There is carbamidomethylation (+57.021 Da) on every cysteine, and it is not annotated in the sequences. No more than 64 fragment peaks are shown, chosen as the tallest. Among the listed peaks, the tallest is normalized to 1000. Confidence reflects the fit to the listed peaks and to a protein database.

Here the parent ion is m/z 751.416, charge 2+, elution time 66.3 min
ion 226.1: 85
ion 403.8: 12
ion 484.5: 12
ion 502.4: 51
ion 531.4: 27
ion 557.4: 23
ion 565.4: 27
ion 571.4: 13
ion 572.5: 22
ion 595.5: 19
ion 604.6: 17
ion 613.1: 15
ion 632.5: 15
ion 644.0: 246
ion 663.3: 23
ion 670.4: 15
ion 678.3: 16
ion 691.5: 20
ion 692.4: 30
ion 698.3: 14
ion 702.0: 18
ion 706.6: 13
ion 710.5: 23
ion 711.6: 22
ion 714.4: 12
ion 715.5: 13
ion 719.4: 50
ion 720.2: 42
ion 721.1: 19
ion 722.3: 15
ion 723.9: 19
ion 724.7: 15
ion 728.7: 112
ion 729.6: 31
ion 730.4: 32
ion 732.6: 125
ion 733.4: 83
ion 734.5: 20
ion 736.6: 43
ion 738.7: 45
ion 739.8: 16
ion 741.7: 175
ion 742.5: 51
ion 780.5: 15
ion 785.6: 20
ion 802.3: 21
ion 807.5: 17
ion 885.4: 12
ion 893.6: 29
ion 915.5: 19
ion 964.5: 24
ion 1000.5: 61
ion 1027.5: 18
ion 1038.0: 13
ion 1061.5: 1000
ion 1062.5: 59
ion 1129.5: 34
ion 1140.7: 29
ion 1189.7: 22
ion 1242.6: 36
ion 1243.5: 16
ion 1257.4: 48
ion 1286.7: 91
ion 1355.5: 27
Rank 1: TNPKPAYIDELIK (firm)
Mods: none | Chemical formula: C69H112N16O21 | Calculated monoisotopic mass: 1500.8188 Da | Matched intensity: 53% | Bond coverage: 10 of 12 | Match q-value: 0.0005 | Protein match: Phosphopantothenate--cysteine ligase CAB2 (CAB2, P40506) | Location: 46-58 | Order taken from the database: T1-N2, I12-K13
Labelled peaks:
ion 226.1: 85 (unknown)
ion 403.8: 12 (unknown)
ion 484.5: 12 (unknown)
ion 502.4: 51 (y4)
ion 531.4: 27 (y9++)
ion 557.4: 23 (unknown)
ion 565.4: 27 (unknown)
ion 571.4: 13 (unknown)
ion 572.5: 22 (unknown)
ion 595.5: 19 (unknown)
ion 604.6: 17 (unknown)
ion 613.1: 15 (unknown)
ion 632.5: 15 (unknown)
ion 644.0: 246 (y11++)
ion 663.3: 23 (unknown)
ion 670.4: 15 (unknown)
ion 678.3: 16 (unknown)
ion 691.5: 20 (unknown)
ion 692.4: 30 (unknown)
ion 698.3: 14 (unknown)
ion 702.0: 18 (unknown)
ion 706.6: 13 (unknown)
ion 710.5: 23 (unknown)
ion 711.6: 22 (unknown)
ion 714.4: 12 (unknown)
ion 715.5: 13 (unknown)
ion 719.4: 50 (unknown)
ion 720.2: 42 (unknown)
ion 721.1: 19 (unknown)
ion 722.3: 15 (unknown)
ion 723.9: 19 (unknown)
ion 724.7: 15 (unknown)
ion 728.7: 112 (unknown)
ion 729.6: 31 (unknown)
ion 730.4: 32 (y6)
ion 732.6: 125 (unknown)
ion 733.4: 83 (unknown)
ion 734.5: 20 (unknown)
ion 736.6: 43 (unknown)
ion 738.7: 45 (unknown)
ion 739.8: 16 (unknown)
ion 741.7: 175 (unknown)
ion 742.5: 51 (unknown)
ion 780.5: 15 (unknown)
ion 785.6: 20 (unknown)
ion 802.3: 21 (unknown)
ion 807.5: 17 (unknown)
ion 885.4: 12 (b8)
ion 893.6: 29 (y7)
ion 915.5: 19 (unknown)
ion 964.5: 24 (y8)
ion 1000.5: 61 (b9)
ion 1027.5: 18 (unknown)
ion 1038.0: 13 (unknown)
ion 1061.5: 1000 (y9)
ion 1062.5: 59 (y9 iso1)
ion 1129.5: 34 (b10)
ion 1140.7: 29 (unknown)
ion 1189.7: 22 (y10)
ion 1242.6: 36 (b11)
ion 1243.5: 16 (b11 iso1)
ion 1257.4: 48 (unknown)
ion 1286.7: 91 (y11)
ion 1355.5: 27 (unknown)

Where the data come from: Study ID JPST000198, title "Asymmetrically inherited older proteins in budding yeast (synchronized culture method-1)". Sample: Saccharomyces cerevisiae. The study looks for older proteins that are asymmetrically kept by budding yeast mother cells during division. Cells were synchronized in G1 with alpha-factor mating pheromone, then grown through one cycle while newly made proteins were labelled with a stable isotope amino acid. Mother and daughter cells were then separated and analysed in three datasets, each split into fractions. Recorded for this sample: material: mother cells; treatment: alpha-factor synchronization; time: one cell cycle after G1 release; fraction: fraction 10. Proteolysis: trypsin. Mass spectrometer: LTQ Orbitrap. Fragment m/z values are accurate only to about 0.5.